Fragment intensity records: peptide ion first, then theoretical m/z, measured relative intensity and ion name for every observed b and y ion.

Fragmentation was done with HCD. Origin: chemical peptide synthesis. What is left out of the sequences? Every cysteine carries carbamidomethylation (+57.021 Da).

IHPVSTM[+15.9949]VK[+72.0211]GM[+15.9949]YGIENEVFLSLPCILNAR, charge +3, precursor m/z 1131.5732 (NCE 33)
175.12: 92% <y1>
251.15: 66% <b2>
569.80: 34% <b10²⁺>
643.32: 31% <b11²⁺>
874.42: 47% <b15²⁺>
881.45: 100% <b8>
995.97: 54% <b17²⁺>
1081.57: 30% <b9>
1285.63: 41% <b11>

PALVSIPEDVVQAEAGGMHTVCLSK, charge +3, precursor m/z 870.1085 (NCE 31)
147.11: 12% <y1>
169.10: 100% <b2>
234.14: 5% <y2>
282.18: 70% <b3>
347.23: 4% <y3>
381.25: 39% <b4>
468.28: 15% <b5>
488.24: 1% <y8²⁺>
507.26: 24% <y4>
545.26: 3% <y10²⁺>
581.37: 8% <b6>
606.33: 3% <y5>
707.38: 9% <y6>
794.38: 7% <y15²⁺>
843.92: 7% <y16²⁺>
844.43: 17% <y7>
901.43: 1% <y17²⁺>
922.49: 7% <b9>
965.95: 2% <y18²⁺>
975.48: 1% <y8>
1002.00: 3% <b20²⁺>
1014.48: 57% <y19²⁺>
1021.56: 10% <b10>
1032.50: 12% <y9>
1071.02: 3% <y20²⁺>
1089.52: 14% <y10>
1160.56: 16% <y11>
1188.09: 2% <b23²⁺>
1231.61: 3% <b24²⁺>
1289.60: 15% <y12>
1360.63: 17% <y13>
1488.69: 9% <y14>
1587.76: 12% <y15>
1930.90: 2% <y18>

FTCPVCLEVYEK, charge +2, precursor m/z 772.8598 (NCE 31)
147.11: 38% <y1>
249.12: 20% <b2>
276.16: 11% <y2>
409.15: 16% <b3>
439.22: 32% <y3>
506.21: 1% <b4>
520.26: 12% <y8²⁺>
538.29: 22% <y4>
568.79: 23% <y9²⁺>
605.28: 3% <b5>
648.80: 45% <y10²⁺>
667.33: 19% <y5>
780.41: 19% <y6>
940.44: 30% <y7>
1039.51: 15% <y8>
1136.57: 100% <y9>
1296.60: 25% <y10>

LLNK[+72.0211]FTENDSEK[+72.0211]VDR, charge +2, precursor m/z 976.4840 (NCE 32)
175.12: 100% <y1>
227.18: 73% <b2>
290.15: 53% <y2>
341.22: 51% <b3>
389.21: 32% <y3>
541.33: 61% <b4>
574.29: 4% <b9²⁺>
582.26: 1% <y9²⁺>
589.33: 17% <y4>
688.40: 22% <b5>
706.32: 5% <y11²⁺>
718.37: 9% <y5>
782.38: 1% <b12²⁺>
789.45: 5% <b6>
805.41: 41% <y6>
863.40: 1% <y13²⁺>
920.43: 39% <y7>
1032.54: 1% <b8>
1034.47: 38% <y8>
1147.56: 1% <b9>
1163.52: 42% <y9>
1264.57: 82% <y10>
1411.63: 47% <y11>
1725.79: 1% <y13>

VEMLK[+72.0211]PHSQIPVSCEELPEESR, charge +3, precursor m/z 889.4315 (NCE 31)
175.12: 25% <y1>
229.12: 66% <b2>
262.15: 31% <y2>
309.15: 12% <y5²⁺>
360.16: 33% <b3>
391.19: 19% <y3>
473.24: 9% <b4>
497.75: 5% <b8²⁺>
561.78: 13% <b9²⁺>
617.29: 100% <y5>
666.85: 2% <b11²⁺>
673.36: 5% <b5>
716.39: 2% <b12²⁺>
730.37: 34% <y6>
770.41: 2% <b6>
836.90: 2% <y14²⁺>
859.42: 27% <y7>
904.44: 2% <b15²⁺>
907.47: 3% <b7>
988.46: 21% <y8>
994.50: 3% <b8>
1074.03: 2% <b18²⁺>
1122.56: 22% <b9>
1154.07: 2% <y19²⁺>
1235.52: 1% <y10>
1431.77: 4% <b12>
1518.80: 1% <b13>
1544.73: 1% <y13>

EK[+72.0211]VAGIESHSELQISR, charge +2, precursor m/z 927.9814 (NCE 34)
175.12: 93% <y1>
262.15: 25% <y2>
330.17: 87% <b2>
429.23: 30% <b3>
616.38: 33% <y5>
713.87: 21% <y13²⁺>
832.45: 48% <y7>
969.51: 36% <y8>
1056.54: 52% <y9>
1185.59: 80% <y10>
1355.69: 69% <y12>
1426.73: 100% <y13>
1525.80: 31% <y14>

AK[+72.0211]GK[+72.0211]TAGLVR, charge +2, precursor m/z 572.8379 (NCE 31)
175.12: 22% <y1>
258.17: 1% <y5²⁺>
272.16: 37% <b2>
274.19: 4% <y2>
329.18: 8% <b3>
387.27: 2% <y3>
444.29: 9% <y4>
515.33: 12% <y5>
529.30: 3% <b4>
537.32: 15% <y9²⁺>
616.38: 29% <y6>
630.35: 1% <b5>
701.38: 1% <b6>
758.40: 1% <b7>
816.49: 14% <y7>
873.52: 100% <y8>
1073.63: 1% <y9>

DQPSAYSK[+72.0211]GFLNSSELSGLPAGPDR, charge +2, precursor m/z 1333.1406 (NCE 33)
175.12: 19% <y1>
244.09: 22% <b2>
341.15: 3% <b3>
387.20: 5% <y3>
444.22: 17% <y4>
499.21: 4% <b5>
515.26: 3% <y5>
612.31: 100% <y6>
662.28: 4% <b6>
725.39: 6% <y7>
749.31: 2% <b7>
782.42: 16% <y8>
869.45: 20% <y9>
982.53: 14% <y10>
1111.57: 7% <y11>
1153.52: 4% <b10>
1198.61: 10% <y12>
1211.60: 3% <y23²⁺>
1285.64: 16% <y13>
1399.68: 24% <y14>
1512.77: 18% <y15>
1659.83: 9% <y16>
1716.86: 28% <y17>
1916.97: 6% <y18>

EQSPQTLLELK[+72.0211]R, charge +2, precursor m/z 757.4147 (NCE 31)
175.12: 100% <y1>
258.11: 26% <b2>
375.24: 23% <y2>
442.19: 5% <b4>
488.32: 24% <y3>
585.35: 46% <y9²⁺>
617.36: 19% <y4>
670.36: 7% <b11²⁺>
730.45: 51% <y5>
843.53: 30% <y6>
944.58: 34% <y7>
1072.64: 17% <y8>
1169.69: 32% <y9>
1256.72: 13% <y10>